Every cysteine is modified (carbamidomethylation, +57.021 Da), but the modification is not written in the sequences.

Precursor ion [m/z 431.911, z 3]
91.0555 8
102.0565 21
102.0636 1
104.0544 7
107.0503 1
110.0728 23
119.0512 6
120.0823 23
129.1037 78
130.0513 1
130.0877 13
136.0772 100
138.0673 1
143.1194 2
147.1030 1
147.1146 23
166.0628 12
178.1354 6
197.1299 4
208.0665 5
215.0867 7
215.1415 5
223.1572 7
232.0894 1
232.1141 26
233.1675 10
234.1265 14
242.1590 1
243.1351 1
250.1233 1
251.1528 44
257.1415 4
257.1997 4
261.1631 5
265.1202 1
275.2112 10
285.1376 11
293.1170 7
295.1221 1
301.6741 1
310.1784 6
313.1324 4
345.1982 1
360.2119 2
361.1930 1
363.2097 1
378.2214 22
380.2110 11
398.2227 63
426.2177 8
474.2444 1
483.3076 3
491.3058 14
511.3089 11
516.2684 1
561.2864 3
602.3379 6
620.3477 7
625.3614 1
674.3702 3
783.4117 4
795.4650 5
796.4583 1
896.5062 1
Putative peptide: unassigned
Precursor neutral mass: 1292.711 Da

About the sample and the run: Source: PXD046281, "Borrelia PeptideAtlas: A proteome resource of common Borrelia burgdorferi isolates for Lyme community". In terms of species, the sample is from Borreliella burgdorferi.